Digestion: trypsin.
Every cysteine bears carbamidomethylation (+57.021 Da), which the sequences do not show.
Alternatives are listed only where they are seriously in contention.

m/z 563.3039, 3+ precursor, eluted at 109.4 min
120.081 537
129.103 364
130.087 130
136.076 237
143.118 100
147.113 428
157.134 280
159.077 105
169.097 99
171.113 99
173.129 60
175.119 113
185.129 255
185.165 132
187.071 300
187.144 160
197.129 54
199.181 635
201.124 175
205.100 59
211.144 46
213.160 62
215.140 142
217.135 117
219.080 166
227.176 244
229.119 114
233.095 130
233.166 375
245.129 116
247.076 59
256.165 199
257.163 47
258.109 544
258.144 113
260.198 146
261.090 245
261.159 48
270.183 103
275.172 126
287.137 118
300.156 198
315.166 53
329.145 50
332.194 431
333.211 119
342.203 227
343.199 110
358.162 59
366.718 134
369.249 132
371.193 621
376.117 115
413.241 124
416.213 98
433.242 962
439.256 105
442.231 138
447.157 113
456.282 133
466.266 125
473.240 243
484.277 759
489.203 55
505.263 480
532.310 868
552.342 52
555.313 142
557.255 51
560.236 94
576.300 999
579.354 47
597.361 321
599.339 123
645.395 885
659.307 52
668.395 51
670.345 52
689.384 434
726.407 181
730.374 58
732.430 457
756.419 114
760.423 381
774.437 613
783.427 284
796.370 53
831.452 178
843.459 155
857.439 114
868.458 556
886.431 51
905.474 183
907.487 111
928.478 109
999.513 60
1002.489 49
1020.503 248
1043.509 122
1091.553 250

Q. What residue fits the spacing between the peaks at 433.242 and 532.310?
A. The residue matching the gap of 99.068 is valine (V), residue mass 99.068.

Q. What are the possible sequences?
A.
1. LLDAAIADMELVTGQK, 99%

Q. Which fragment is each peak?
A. y4 (433.24) | y6 (645.40) | y5 (532.31) | b5 (484.28) | a2 (199.18) | int LDAA (371.19) | y7 (774.44) | int DAA (258.11) | y3 (332.19) | y1 (147.11) | y1-H2O (129.10) | b6 (597.36) | b8 (783.43) | y9 (1020.50) | b2 (227.18) | int MELV (473.24) | b3 (342.20) | int AAI (256.17) | int LDA (300.16) | y8 (905.47) | a5 (456.28) | y1-NH3 (130.09) | y2 (275.17) | b5-H2O (466.27) | b4 (413.24) | b10 (1043.51) | int TGQ (287.14) | int DME (376.12) | y7-H2O (756.42) | y2-NH3 (258.14) | int ADME (447.16) | y4-NH3 (416.21) | int DMEL (489.20) | y3-NH3 (315.17) | b7 (668.40) | y9-H2O (1002.49) | b6-H2O (579.35) | y2-H2O (257.16)

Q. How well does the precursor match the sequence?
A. A theoretical m/z of 563.3027 puts the error at +2.2 ppm.

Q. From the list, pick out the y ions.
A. y1, y2, y3, y4, y5, y6, y7, y8 and y9.

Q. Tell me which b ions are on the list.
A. b2, b3, b4, b5, b6, b7, b8 and b10.

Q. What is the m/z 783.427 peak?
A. The peak at m/z 783.427 is assigned to b8, which represents the first 8 residues (LLDAAIAD), charge 1+.